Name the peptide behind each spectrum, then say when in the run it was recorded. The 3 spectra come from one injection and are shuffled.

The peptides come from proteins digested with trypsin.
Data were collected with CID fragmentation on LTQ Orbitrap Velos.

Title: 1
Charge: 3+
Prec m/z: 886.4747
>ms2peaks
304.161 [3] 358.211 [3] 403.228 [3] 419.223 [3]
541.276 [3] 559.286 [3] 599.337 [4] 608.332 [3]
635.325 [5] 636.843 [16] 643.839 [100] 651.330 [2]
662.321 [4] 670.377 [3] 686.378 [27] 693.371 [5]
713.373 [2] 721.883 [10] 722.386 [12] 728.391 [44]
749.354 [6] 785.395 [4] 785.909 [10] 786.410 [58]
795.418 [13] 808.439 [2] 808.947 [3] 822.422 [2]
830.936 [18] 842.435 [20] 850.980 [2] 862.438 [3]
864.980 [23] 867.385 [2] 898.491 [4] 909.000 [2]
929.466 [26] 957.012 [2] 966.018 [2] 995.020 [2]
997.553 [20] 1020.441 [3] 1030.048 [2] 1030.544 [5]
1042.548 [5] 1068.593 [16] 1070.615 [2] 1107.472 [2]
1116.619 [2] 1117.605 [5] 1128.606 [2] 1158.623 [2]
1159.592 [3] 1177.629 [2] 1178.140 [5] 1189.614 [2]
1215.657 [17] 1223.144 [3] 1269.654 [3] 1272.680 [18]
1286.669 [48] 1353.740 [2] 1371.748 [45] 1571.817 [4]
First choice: VIESGLADLVAFGVPFISNPDLVER, secure, 99%
Matched peaks:
m/z 643.84: y11++
m/z 786.41: y14-H2O++
m/z 1286.67: y11
m/z 1371.75: b14
m/z 728.39: y6
m/z 929.47: y8
m/z 997.55: b10
m/z 842.44: y7
m/z 830.94: y15++
m/z 1272.68: b13
m/z 1215.66: b12
m/z 1068.59: b11
m/z 795.42: y14++
m/z 722.39: y13++ M+1
m/z 721.88: y13++
m/z 1030.54: y19++ M+1
m/z 693.37: y12++
m/z 635.33: y11-NH3++
m/z 1042.55: y9
m/z 898.49: b9
m/z 599.34: b6
m/z 785.40: b8
m/z 1571.82: y14-H2O
m/z 670.38: b7
m/z 559.29: int. PFISN
m/z 358.21: int. PFI
m/z 403.23: y3
m/z 1269.65: y11-NH3
m/z 304.16: y2
m/z 1223.14: y23++
m/z 822.42: y15-NH3++
m/z 1030.05: y19++
m/z 1353.74: b14-H2O
m/z 1189.61: y10
m/z 713.37: y13-NH3++
Elution time: 118.5 minutes

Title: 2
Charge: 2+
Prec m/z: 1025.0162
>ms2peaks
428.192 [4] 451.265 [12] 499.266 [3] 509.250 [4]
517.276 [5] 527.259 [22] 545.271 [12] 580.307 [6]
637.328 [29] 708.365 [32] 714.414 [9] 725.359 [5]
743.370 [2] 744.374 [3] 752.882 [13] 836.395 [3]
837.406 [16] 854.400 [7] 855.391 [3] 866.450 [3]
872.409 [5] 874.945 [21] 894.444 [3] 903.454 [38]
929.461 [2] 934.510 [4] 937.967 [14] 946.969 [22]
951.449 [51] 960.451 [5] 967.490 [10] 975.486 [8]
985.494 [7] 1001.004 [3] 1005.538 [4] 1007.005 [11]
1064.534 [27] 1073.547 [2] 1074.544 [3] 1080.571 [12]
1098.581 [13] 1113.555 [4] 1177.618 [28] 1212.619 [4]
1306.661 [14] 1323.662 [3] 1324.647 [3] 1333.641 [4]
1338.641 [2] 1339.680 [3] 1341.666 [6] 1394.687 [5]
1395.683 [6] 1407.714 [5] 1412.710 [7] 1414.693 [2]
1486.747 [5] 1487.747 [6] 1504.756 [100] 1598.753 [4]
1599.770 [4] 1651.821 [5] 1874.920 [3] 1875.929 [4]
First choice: VGSGPFPTELINEAGEYLR, secure, 99%
Matched peaks:
m/z 1504.76: y13
m/z 951.45: y8
m/z 903.45: y16++
m/z 708.37: y6
m/z 637.33: y5
m/z 1177.62: y10
m/z 1064.53: y9
m/z 946.97: y17++
m/z 527.26: b6-H2O
m/z 874.95: y15++
m/z 837.41: y7
m/z 1306.66: y11
m/z 937.97: y17-H2O++
m/z 1098.58: b11
m/z 752.88: y13++
m/z 451.27: y3
m/z 545.27: b6
m/z 1080.57: b11-H2O
m/z 967.49: b10-H2O
m/z 975.49: y18++
m/z 854.40: b9-H2O
m/z 1412.71: b14
m/z 985.49: b10
m/z 1395.68: b14-NH3
m/z 1341.67: b13
m/z 1487.75: y13-NH3
m/z 580.31: y4
m/z 872.41: b9
m/z 1407.71: y12
m/z 517.28: a6
m/z 725.36: b8-H2O
m/z 1394.69: b14-H2O
m/z 1486.75: y13-H2O
m/z 1651.82: y14
m/z 1599.77: b16 M+1
m/z 1875.93: b18 M+1
m/z 1598.75: b16
m/z 1212.62: b12
m/z 1324.65: b13-NH3
m/z 894.44: y16-H2O++
m/z 1874.92: b18
m/z 744.37: y13-NH3++
m/z 1323.66: b13-H2O
m/z 743.37: b8
Elution time: 99.6 minutes

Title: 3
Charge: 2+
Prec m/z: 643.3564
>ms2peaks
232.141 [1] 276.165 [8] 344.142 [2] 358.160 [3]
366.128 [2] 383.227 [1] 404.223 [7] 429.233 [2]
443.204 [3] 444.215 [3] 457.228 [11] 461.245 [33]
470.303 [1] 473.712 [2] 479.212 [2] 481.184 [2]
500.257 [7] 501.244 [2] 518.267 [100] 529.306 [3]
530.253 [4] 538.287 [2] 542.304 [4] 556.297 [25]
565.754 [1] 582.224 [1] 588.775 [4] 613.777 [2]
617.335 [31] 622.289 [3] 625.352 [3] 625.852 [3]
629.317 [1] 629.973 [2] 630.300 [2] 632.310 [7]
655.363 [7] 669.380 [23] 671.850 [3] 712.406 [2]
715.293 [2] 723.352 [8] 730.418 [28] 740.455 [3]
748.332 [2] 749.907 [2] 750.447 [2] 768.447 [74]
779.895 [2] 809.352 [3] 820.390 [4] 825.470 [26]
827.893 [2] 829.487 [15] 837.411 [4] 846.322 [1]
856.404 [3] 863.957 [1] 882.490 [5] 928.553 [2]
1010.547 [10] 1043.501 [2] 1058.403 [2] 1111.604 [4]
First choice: IDEVVLVGGQTR, secure, 99%
Matched peaks:
m/z 518.27: y5
m/z 768.45: b7
m/z 461.25: y4
m/z 617.34: y6
m/z 730.42: y7
m/z 825.47: b8
m/z 556.30: b5
m/z 669.38: b6
m/z 829.49: y8
m/z 457.23: b4
m/z 1010.55: b10
m/z 276.17: y2
m/z 500.26: y5-H2O
m/z 404.22: y3
m/z 882.49: b9
m/z 1111.60: b11
m/z 740.46: a7
m/z 358.16: b3
m/z 444.22: y4-NH3
m/z 529.31: y10++
m/z 538.29: b5-H2O
m/z 928.55: y9
m/z 429.23: a4
m/z 712.41: y7-H2O
m/z 344.14: int. DEV
m/z 501.24: y5-NH3
Elution time: 56.1 minutes